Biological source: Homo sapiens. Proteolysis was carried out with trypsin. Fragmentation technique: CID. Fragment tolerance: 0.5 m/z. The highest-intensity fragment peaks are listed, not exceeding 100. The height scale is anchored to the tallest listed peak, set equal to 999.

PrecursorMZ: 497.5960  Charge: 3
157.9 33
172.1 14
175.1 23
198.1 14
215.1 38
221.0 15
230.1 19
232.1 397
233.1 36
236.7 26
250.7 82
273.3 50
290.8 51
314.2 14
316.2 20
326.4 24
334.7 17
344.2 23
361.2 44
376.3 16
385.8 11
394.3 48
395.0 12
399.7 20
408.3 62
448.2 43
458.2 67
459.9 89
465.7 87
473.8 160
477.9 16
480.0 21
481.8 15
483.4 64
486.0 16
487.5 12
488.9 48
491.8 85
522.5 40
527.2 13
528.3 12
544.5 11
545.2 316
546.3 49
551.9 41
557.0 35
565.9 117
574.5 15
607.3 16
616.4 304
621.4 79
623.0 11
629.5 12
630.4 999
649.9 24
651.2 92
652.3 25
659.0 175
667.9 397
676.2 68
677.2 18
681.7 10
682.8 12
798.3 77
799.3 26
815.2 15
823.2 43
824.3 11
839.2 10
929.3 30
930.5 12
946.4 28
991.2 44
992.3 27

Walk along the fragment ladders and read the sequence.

The neutral mass is 1489.766 Da for the 3+ precursor at m/z 497.5960.

y ions: C-terminus first, starting mass water plus a proton (19.018):
y1 175.1: +156.1 = R
y2 232.1: +57.0 = G
y3 361.2: +129.1 = E
y4 448.2: +87.0 = S
y5 545.2: +97.0 = P
y6 676.2: +131.0 = M
y7 823.2: +147.0 = F
Between the last y ion and the whole peptide (MH+): 667.6 = residues not identified by this step

We read the b series from the N-terminus, starting from a proton (1.007):
b1 344.2: +343.2 = N with the terminal +229.16
b? 946.4: +602.2 = residues not identified by this step

b 344.2 plus y 823.2 differs from the neutral mass plus two protons by 324.4 = residues not identified by this step

Partial sequence: [TMT6plex]-N<324.4>FMPSEGR.

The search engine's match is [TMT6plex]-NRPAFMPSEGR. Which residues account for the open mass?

324.4 = RPA (calculated 324.191)
The whole peptide comes to 1489.766 Da, against 1489.766 measured.

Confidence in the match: confident, 99%
Fragment annotation: y1 at 175.1 | y2 at 232.1 | y3 at 361.2 | y4 at 448.2 | y5 at 545.2 | y5^2 at 273.3 | y6 at 676.2 | y7 at 823.2 | b1 at 344.2 | b2^2 at 250.7 | b5^2 at 408.3 | b6 at 946.4 | b6^2 at 473.8 | b7^2 at 522.5 | b8^2 at 565.9 | b9^2 at 630.4 | b10^2 at 659.0 | y2-NH3 at 215.1 | b4-NH3 at 651.2 | p-H2O^3 at 491.8 | y5 M+1 at 546.3 | b4-NH3 M+1 at 652.3 | y6 M+1 at 677.2 | y7 M+1 at 824.3